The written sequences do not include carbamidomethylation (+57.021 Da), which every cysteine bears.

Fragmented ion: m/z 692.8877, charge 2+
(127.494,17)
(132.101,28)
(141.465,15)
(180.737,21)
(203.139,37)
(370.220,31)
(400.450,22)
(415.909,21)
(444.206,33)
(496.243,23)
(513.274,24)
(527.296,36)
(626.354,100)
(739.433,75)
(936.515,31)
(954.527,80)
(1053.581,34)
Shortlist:
1. QALAEIISQVEAL: 0.99
Modified residues: none | Intensity explained: 74% | Bond coverage: 7 of 12 | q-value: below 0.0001 | Protein: Thioredoxin (trxC, A0A0D8FYM1) | Termini: one end was not made by the enzyme | Stretches of unproven order: Q1-E5, S8-Q9
What each peak is: 626.354 = b6 | 954.527 = b9 | 739.433 = b7 | 203.139 = y2 | 1053.581 = b10 | 444.206 = SQVE internal | 936.515 = b9-H2O | 132.101 = y1 | 513.274 = b5 | 496.243 = b5-NH3

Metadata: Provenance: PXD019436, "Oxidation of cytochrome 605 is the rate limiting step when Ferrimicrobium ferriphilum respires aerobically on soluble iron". The biological material was derived from Ferrimicrobium acidiphilum DSM 19497. The sample: strain: DSM 19497; material: cells. Digestion protease: trypsin. MS/MS on Orbitrap Fusion, fragmentation by HCD.